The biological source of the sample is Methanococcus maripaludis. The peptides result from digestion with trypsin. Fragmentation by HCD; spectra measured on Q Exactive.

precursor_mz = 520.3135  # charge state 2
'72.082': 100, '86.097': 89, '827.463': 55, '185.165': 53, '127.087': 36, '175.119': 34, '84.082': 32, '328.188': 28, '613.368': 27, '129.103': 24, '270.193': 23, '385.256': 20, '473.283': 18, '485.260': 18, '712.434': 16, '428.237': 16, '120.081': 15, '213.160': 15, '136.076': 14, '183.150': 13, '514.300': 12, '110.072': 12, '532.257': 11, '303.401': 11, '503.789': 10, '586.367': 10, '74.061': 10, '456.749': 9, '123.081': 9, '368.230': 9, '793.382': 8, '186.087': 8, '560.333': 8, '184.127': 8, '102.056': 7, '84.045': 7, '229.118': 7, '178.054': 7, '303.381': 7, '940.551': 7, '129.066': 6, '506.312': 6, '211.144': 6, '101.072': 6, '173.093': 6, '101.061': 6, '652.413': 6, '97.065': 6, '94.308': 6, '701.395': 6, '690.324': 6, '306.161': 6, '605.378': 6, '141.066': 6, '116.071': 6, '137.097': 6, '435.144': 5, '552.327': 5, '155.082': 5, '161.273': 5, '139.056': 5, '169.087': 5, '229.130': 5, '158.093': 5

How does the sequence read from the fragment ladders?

The uncharged mass of the precursor at m/z 520.3135 (2+) is 1038.612 Da.

y series | from C-terminus | start H2O + H+ (19.018):
y1 175.119: +156.101 = R
y3 385.256: +210.137 = a mass that would fit L/I + P
y4 514.300: +129.044 = E
y5 613.368: +99.068 = V
y6 712.434: +99.066 = V
y7 827.463: +115.029 = D
y8 940.551: +113.088 = L/I
Subtracting the last y ion from MH+: 99.07 = V

b series read N-terminus first; origin at a proton (1.007):
b2 213.160: +212.153 = a mass that would fit L/I + V
b3 328.188: +115.028 = D

Sequence with mass gaps: VLDVVE<gap 210.137>R. L = Leu or Ile.

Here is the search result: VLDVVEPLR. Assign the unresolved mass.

- PL: calculated 210.137, observed 210.137
Peptide mass: 1038.607 Da (calculated).

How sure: firm
Fragment ions:
72.082	immonium V
84.045	immonium E-H2O
86.097	immonium L/I
102.056	immonium E
158.093	y1-NH3
175.119	y1
183.150	int(PL-CO)
185.165	a2
211.144	int(PL)
213.160	b2
229.118	int(LD)
270.193	y2-H2O
328.188	b3
368.230	y3-NH3
385.256	y3
514.300	y4
613.368	y5
712.434	y6
827.463	y7
940.551	y8